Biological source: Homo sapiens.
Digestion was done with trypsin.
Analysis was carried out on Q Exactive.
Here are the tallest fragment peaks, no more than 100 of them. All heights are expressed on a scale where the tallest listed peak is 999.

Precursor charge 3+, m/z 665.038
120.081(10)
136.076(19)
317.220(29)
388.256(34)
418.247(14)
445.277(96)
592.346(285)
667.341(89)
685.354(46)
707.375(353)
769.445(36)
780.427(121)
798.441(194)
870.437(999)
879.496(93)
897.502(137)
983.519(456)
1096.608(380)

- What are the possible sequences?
  LAVQEGSLVLLYDFGAGLK
Confidence: very strong
Close rivals: none

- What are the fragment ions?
  y3 = 317.220, y4 = 388.256, y5 = 445.277, y6 = 592.346, y7 = 707.375, y8 = 870.437, y9 = 983.519, y10 = 1096.608, b7 = 685.354, b8 = 798.441, b9 = 897.502, b7-H2O = 667.341, b8-H2O = 780.427, b9-H2O = 879.496, F immonium = 120.081, Y immonium = 136.076

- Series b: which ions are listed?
  b7, b8 and b9.

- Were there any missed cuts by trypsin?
  The peptide contains none.

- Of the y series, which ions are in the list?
  y3, y4, y5, y6, y7, y8, y9 and y10.

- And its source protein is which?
  Laminin subunit alpha-5 (LAMA5, O15230), residues 2991 to 3009.